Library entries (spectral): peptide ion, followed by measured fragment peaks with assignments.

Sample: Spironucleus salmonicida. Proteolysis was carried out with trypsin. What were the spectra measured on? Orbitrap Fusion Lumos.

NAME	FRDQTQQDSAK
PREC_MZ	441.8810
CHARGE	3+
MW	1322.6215
mz,Relative intensity,assignment
1159.309,308,
974.002,410,
973.911,435,
701.298,288,
659.298,454,y(6)-NH3
548.266,999,y(5)
547.261,270,b(4)
531.240,284,y(5)-NH3
519.265,326,a(4)
436.228,283,
419.203,361,b(3)
305.181,310,y(3)
218.149,228,y(2)
209.497,190,
166.911,153,
145.497,150,
129.102,223,y(1)-H2O
120.081,286,immonium F
Confidence: confident, 99%

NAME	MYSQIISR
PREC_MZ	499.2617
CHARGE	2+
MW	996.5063
mz,Relative intensity,assignment
970.928,94,
970.846,102,
897.418,77,
866.469,368,y(7)
712.429,226,
703.405,999,y(6)
616.374,93,y(5)
578.266,116,
548.974,66,
495.284,74,
488.317,90,y(4)
482.236,258,
456.204,68,
395.200,69,
375.232,97,y(3)
329.181,73,internal SQI
295.109,80,b(2)
267.115,529,a(2)
262.149,63,y(2)
258.004,60,
222.094,207,
216.096,65,internal SQ
175.118,102,y(1)
136.075,260,immonium Y
129.102,85,
122.081,806,
122.077,46,
120.081,54,
Confidence: confident, 99%

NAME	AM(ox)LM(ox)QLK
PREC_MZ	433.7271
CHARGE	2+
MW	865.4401
mz,Relative intensity,assignment
795.411,76,y(6)
731.410,105,y(6)-CH4SO
654.320,40,
648.374,988,y(5)
594.358,31,
592.344,34,
584.375,709,y(5)-CH4SO
543.258,41,b(5)-CH4SO
535.290,390,y(4)
505.756,40,
494.905,58,
471.292,235,y(4)-CH4SO
425.702,79,
425.212,69,precursor-NH3^2+
412.201,61,
401.728,482,precursor-CH4SO^2+
398.208,123,y(6)^2+
389.185,235,internal LM(ox)Q
388.254,106,y(3)
371.228,116,y(3)-NH3
370.167,100,
369.729,497,
366.209,245,y(6)-CH4SO^2+
334.210,90,
276.101,71,
261.126,95,
260.197,141,y(2)
240.170,31,
233.131,35,
219.079,209,b(2)
210.950,145,
208.953,85,
202.053,302,
180.102,39,
155.081,200,b(2)-CH4SO
147.113,206,y(1)
138.055,999,
130.086,129,y(1)-NH3
129.102,236,y(1)-H2O
127.086,43,
Confidence: confident, 99%